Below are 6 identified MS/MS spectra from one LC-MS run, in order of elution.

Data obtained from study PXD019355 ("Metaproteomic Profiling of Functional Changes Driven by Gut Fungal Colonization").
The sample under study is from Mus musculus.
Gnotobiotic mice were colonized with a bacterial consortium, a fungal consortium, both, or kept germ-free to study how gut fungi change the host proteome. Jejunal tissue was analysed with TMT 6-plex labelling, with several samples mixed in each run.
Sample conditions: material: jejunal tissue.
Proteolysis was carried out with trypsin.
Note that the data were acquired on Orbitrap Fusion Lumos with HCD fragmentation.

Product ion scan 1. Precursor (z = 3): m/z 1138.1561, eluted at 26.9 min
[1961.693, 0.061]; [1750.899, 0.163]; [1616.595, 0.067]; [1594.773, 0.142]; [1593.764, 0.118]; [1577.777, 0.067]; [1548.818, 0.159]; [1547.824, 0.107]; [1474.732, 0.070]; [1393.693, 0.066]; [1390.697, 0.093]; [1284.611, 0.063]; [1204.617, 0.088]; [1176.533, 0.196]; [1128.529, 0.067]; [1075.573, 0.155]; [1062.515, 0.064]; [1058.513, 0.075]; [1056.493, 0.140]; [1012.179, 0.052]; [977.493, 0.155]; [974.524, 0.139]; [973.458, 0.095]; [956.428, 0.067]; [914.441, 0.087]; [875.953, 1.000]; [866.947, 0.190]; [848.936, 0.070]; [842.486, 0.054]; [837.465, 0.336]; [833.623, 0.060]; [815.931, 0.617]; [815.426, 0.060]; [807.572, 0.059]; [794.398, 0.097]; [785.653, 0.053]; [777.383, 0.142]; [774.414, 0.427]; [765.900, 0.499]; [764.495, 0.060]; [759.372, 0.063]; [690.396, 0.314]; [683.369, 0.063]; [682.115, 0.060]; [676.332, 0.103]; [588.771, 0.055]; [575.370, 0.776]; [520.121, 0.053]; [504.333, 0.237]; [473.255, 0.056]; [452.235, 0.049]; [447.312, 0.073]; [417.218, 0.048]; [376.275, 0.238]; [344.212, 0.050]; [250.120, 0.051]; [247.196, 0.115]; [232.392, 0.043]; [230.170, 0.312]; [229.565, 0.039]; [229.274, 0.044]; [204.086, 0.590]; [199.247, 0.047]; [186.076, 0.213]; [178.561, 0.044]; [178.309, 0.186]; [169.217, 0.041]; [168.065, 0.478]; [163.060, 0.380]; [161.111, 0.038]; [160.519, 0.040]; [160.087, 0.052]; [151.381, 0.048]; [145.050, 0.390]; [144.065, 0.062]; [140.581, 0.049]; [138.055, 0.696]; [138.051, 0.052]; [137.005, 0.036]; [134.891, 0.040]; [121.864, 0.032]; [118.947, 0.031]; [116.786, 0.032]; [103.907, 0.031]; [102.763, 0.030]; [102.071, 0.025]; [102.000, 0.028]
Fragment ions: 875.953: Y1^2+, 575.370: y4, 138.055: oxonium HexNAc fragment, 204.086: oxonium HexNAc, 168.065: oxonium HexNAc-2H2O, 774.414: Y0^2+, 837.465: y6, 690.396: y5, 230.170: intact tag, 376.275: y1, 504.333: y3, 186.076: oxonium HexNAc-H2O, 1750.899: Y1, 1548.818: Y0 isotope, 977.493: Y2^2+, 1075.573: y8, 974.524: y7, 1547.824: Y0, 973.458: b6, 1204.617: y9, 1058.513: Y3^2+, 447.312: y2, 956.428: b6-17, 144.065: oxonium HexNAc fragment, 473.255: b2, 344.212: b1
Leading candidate: [TMT6plex]-N[Glycan:HexNAc2Hex9]ETHFDAGAK[TMT6plex]
Posterior probability: 0.90
Theoretical neutral mass: 3411.4487 Da; Protein: Angiotensin-converting enzyme (Ace, P09470); Location: 514-523; Measured neutral mass: 3411.446 Da; Stretches of unproven order: none

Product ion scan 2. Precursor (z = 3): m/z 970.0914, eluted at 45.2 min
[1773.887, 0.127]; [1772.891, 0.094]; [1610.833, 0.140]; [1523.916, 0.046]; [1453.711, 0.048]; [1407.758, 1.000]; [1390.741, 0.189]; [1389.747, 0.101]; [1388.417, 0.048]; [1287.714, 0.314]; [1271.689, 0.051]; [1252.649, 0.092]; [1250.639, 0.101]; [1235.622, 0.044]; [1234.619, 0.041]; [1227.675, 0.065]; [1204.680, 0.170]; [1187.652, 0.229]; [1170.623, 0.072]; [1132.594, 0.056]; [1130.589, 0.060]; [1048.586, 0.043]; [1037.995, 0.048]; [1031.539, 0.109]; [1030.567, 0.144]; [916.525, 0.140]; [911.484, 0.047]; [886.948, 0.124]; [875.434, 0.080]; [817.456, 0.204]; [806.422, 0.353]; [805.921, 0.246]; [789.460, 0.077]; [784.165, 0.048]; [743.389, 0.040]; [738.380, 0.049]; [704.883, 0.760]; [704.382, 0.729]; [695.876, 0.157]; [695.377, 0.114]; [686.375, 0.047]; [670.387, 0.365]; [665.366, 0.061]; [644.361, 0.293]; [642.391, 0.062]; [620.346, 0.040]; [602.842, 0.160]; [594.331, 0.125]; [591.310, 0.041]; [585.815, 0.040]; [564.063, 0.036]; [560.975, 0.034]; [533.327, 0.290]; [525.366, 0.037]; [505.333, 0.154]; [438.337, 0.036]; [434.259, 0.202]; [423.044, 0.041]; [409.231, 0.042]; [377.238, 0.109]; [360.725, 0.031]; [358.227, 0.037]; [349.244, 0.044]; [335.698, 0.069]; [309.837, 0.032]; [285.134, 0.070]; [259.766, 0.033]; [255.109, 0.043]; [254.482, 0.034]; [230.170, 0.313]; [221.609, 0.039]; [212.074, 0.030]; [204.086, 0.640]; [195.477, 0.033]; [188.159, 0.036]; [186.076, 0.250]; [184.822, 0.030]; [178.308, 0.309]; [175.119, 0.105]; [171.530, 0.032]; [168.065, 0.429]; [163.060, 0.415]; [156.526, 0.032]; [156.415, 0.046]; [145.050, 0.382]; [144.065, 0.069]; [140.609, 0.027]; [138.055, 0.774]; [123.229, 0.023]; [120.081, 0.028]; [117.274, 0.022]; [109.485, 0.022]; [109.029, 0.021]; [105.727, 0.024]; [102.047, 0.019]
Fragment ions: 1407.758: Y1, 138.055: oxonium HexNAc fragment, 704.883: Y1^2+ isotope, 704.382: Y1^2+, 204.086: oxonium HexNAc, 168.065: oxonium HexNAc-2H2O, 670.387: b4, 806.422: Y2^2+ isotope, 230.170: intact tag, 533.327: b3, 186.076: oxonium HexNAc-H2O, 805.921: Y2^2+, 817.456: b5, 434.259: b2, 1204.680: Y0, 602.842: Y0^2+, 505.333: a3, 1030.567: b7, 1610.833: Y2, 916.525: b6, 1773.887: Y3 isotope, 886.948: Y3^2+, 377.238: b1, 175.119: y1, 1772.891: Y3, 789.460: a5, 285.134: internal HF, 335.698: b4^2+, 144.065: oxonium HexNAc fragment, 642.391: a4, 349.244: a1, 409.231: b5^2+, 120.081: immonium F
Leading candidate: [TMT6plex]-FGVHFVN[Glycan:HexNAc2Hex8]R selected as M+1
Posterior probability: 0.90
Theoretical neutral mass: 2906.2529 Da; Protein: Lactase/phlorizin hydrolase (Lct, F8VPT3); Location: 1812-1819; Measured neutral mass: 2907.252 Da (M+1 peak); Stretches of unproven order: none

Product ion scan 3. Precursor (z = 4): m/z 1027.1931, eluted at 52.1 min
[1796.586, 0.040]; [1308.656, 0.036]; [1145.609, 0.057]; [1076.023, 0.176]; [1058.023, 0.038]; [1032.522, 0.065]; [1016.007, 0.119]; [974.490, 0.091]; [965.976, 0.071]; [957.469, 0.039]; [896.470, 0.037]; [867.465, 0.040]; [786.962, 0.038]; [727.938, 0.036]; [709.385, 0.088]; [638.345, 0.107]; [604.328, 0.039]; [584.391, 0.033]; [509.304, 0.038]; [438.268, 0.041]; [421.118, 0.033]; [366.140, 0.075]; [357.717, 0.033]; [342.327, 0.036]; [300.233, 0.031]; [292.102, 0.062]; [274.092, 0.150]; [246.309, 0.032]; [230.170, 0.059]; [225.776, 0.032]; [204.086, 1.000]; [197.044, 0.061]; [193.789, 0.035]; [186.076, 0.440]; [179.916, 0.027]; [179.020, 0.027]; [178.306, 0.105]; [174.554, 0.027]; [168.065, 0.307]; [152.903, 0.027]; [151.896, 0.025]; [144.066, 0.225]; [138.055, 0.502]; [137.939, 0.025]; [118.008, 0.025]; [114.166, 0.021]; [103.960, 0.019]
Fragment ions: 204.086: oxonium HexNAc, 138.055: oxonium HexNAc fragment, 186.076: oxonium HexNAc-H2O, 168.065: oxonium HexNAc-2H2O, 144.066: oxonium HexNAc fragment, 1076.023: Y1^2+, 274.092: oxonium NeuAc-H2O, 638.345: b4, 974.490: Y0^2+, 709.385: b5, 366.140: oxonium HexHexNAc, 1032.522: b7, 292.102: oxonium NeuAc, 230.170: intact tag, 1145.609: b8, 438.268: b2, 509.304: b3
Leading candidate: [TMT6plex]-AHAEAWHLYN[Glycan:HexNAc6Hex4NeuAc1]STYR
Posterior probability: 0.90
Theoretical neutral mass: 4104.7420 Da; Protein: Lactase/phlorizin hydrolase (Lct, F8VPT3); Location: 1578-1591; Measured neutral mass: 4104.743 Da; Stretches of unproven order: A1-H2, W6-H7, Y9-R14

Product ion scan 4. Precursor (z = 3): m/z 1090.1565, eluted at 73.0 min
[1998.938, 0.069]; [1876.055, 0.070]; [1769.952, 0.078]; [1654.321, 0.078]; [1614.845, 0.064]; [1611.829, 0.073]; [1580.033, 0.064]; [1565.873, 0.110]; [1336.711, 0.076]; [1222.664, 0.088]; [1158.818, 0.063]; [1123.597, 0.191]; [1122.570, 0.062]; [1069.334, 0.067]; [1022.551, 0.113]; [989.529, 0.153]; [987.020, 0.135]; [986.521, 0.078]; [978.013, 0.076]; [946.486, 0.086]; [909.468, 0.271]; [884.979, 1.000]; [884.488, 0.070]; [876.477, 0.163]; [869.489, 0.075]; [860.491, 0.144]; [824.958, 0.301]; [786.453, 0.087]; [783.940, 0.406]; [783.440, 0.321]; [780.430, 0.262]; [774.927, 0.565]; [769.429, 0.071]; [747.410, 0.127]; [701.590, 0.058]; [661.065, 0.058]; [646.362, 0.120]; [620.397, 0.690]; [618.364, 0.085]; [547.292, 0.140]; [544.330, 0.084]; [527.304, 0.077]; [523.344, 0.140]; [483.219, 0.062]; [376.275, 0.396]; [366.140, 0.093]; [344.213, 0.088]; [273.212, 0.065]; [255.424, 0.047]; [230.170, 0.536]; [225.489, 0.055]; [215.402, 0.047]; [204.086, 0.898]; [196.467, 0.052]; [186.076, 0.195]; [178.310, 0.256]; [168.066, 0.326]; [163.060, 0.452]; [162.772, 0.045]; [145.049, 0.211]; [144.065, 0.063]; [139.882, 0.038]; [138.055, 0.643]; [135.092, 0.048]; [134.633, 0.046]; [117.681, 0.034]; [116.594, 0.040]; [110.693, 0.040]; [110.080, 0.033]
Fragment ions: 884.979: Y1^2+, 204.086: oxonium HexNAc, 620.397: y3, 138.055: oxonium HexNAc fragment, 230.170: intact tag, 783.940: Y0^2+ isotope, 376.275: y1, 168.066: oxonium HexNAc-2H2O, 783.440: Y0^2+, 909.468: y5, 780.430: y4, 186.076: oxonium HexNAc-H2O, 1123.597: y7, 523.344: y2, 987.020: Y2^2+ isotope, 1022.551: y6, 1565.873: Y0, 366.140: oxonium HexHexNAc, 1222.664: y8, 344.213: b1, 786.453: b5, 946.486: b6, 544.330: b3, 986.521: Y2^2+, 527.304: b3-17, 769.429: b5-17, 144.065: oxonium HexNAc fragment
Leading candidate: [TMT6plex]-N[Glycan:HexNAc2Hex8]VTIEC[Carbamidomethyl]PFK[TMT6plex]
Posterior probability: 0.90
Theoretical neutral mass: 3267.4502 Da; Protein: Polymeric immunoglobulin receptor (Pigr, O70570); Location: 147-155; Measured neutral mass: 3267.448 Da; Stretches of unproven order: none

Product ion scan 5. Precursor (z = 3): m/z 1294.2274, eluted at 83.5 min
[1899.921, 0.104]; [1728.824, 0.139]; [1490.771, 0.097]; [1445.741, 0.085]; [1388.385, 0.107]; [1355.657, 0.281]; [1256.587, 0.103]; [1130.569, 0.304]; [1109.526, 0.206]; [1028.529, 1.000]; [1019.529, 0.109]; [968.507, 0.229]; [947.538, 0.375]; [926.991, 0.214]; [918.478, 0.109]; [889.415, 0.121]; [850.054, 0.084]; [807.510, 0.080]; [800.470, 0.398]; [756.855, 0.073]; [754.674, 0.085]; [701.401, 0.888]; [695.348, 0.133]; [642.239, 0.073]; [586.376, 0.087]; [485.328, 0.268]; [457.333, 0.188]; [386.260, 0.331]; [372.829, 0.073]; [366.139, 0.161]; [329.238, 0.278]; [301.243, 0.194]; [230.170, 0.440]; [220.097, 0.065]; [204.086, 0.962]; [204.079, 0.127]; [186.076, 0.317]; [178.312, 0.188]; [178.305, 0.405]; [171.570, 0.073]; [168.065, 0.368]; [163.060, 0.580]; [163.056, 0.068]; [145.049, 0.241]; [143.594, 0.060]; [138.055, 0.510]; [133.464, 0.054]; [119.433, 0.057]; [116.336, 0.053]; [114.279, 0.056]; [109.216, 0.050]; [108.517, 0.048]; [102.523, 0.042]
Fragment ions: 1028.529: Y1^2+, 204.086: oxonium HexNAc, 701.401: b5, 138.055: oxonium HexNAc fragment, 230.170: intact tag, 800.470: b6, 947.538: b7, 168.065: oxonium HexNAc-2H2O, 386.260: b2, 186.076: oxonium HexNAc-H2O, 329.238: b1, 485.328: b3, 926.991: Y0^2+, 301.243: a1, 457.333: a3, 366.139: oxonium HexHexNAc, 695.348: y6, 889.415: y8-17, 586.376: b4
Leading candidate: [TMT6plex]-VGVTDVFPN[Glycan:HexNAc2Hex10]GTQFSR selected as M+1
Posterior probability: 0.90
Theoretical neutral mass: 3878.6552 Da; Protein: Meprin A subunit beta (Mep1b, Q61847); Location: 540-554; Measured neutral mass: 3879.660 Da (M+1 peak); Stretches of unproven order: P8-N9, G10-R15

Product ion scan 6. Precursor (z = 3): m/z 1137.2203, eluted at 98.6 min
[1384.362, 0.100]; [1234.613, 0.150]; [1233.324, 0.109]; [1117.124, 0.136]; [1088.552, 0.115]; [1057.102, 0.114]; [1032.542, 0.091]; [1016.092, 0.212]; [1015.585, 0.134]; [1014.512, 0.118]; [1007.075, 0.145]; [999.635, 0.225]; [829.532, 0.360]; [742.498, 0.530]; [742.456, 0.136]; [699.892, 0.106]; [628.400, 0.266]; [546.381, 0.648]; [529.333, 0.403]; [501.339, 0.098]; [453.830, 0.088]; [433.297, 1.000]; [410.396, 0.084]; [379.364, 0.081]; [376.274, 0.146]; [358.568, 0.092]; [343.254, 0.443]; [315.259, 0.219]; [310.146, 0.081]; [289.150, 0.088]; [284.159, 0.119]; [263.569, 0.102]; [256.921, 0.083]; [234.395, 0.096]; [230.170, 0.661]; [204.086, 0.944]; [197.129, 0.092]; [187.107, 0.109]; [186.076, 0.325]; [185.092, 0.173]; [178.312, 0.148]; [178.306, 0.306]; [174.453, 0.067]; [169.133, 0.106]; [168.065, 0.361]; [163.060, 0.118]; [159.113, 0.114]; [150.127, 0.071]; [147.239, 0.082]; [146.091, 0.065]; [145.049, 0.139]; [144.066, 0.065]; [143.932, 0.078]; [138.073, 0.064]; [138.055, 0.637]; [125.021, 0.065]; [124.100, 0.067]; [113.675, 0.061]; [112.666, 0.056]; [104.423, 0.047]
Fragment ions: 433.297: y2, 204.086: oxonium HexNAc, 230.170: intact tag, 546.381: y3, 138.055: oxonium HexNAc fragment, 742.498: y5, 343.254: b1, 529.333: b2, 168.065: oxonium HexNAc-2H2O, 829.532: y6, 186.076: oxonium HexNAc-H2O, 628.400: b3, 999.635: y8, 315.259: a1, 1016.092: Y0^2+ isotope, 185.092: internal SP, 376.274: y1, 1117.124: Y1^2+, 1015.585: Y0^2+, 284.159: internal SPV, 1014.512: b7-17, 1088.552: b8, 169.133: internal PV-28, 501.339: a2, 197.129: internal PV, 144.066: oxonium HexNAc fragment
Leading candidate: [TMT6plex]-IWVN[Glycan:HexNAc2Hex6]SSDGISPVIGK[TMT6plex] selected as M+1
Posterior probability: 0.90
Theoretical neutral mass: 3407.6371 Da; Protein: Sucrase-isomaltase, intestinal (Mgam, A0A571BF69); Location: 450-464; Measured neutral mass: 3408.639 Da (M+1 peak); Stretches of unproven order: N4-D7, P11-V12